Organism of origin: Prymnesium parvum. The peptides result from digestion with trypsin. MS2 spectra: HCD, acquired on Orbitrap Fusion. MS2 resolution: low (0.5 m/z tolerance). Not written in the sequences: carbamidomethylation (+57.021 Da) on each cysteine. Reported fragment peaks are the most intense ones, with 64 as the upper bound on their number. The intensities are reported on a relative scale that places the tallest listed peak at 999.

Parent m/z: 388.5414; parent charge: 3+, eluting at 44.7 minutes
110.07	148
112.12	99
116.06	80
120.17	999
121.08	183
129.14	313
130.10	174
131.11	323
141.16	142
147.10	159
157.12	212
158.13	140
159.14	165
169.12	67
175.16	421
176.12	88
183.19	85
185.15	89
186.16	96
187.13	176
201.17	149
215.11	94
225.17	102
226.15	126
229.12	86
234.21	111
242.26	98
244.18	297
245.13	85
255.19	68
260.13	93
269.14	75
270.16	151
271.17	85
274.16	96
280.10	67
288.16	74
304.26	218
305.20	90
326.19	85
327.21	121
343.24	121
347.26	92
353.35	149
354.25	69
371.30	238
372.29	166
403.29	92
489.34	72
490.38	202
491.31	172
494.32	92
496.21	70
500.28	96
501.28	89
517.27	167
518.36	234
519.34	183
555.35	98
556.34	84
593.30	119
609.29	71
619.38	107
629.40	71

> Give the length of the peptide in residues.
A total of 9 residues.

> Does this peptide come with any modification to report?
No, nothing to report.

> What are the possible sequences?
RLTFENVER, probability 0.99

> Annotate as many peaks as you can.
120.17  imm. F
129.14  a(1)
157.12  y(1)-18
175.16  y(1)
186.16  b(3)(2+)
242.26  a(2)
270.16  b(2)
304.26  y(2)
343.24  a(3)
371.30  b(3)
403.29  y(3)
517.27  y(4)
518.36  b(4)